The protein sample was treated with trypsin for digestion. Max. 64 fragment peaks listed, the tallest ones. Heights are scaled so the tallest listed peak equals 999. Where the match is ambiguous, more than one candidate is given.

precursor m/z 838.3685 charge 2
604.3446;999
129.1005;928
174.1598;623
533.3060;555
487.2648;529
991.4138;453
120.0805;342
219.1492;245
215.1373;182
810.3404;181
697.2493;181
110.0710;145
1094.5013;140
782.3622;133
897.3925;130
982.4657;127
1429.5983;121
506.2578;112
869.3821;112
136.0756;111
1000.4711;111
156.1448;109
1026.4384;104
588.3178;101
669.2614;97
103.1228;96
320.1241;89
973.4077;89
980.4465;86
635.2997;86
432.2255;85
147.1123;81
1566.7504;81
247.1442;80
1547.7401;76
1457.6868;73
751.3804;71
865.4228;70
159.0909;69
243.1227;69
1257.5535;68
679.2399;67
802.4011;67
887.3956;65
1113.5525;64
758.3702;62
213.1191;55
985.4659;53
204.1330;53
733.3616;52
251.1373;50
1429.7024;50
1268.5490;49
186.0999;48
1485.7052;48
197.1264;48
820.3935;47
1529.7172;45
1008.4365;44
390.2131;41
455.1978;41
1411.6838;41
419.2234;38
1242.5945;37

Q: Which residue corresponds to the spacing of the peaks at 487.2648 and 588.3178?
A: The interval measures 101.0530 and matches threonine (T), residue mass 101.0477.

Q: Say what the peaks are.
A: 147.11 (y1 +K) | 390.21 (y3 +GW) | 487.26 (y4 +P) | 588.32 (y5 +T) | 751.38 (y6 +Y) | 865.42 (y7 +N) | 980.45 (y8 +D) | 1094.50 (y9 +N) | 1257.55 (y10 +Y) | 1429.60 (y12 +GD) | 247.14 (b2 +VF) | 129.10 (y1-H2O) | 733.36 (y6-H2O) | 219.15 (a2) | 320.12 (FGD internal) | 120.08 (imm F) | 136.08 (imm Y) | 159.09 (imm W)

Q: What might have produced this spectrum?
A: VFGDYNDNYTPGWK
Probability: 90%
Looks chimeric with: EIETYHNLLEGGQEDFESSGAGK, charge 3, m/z 837.38; its peaks: 204.13 (y2) | 419.22 (y5) | 506.26 (y6) | 635.30 (y7) | 887.40 (b7) | 897.39 (y9) | 1000.47 (b8) | 1026.44 (y10) | 1113.55 (b9) | 1242.59 (b10)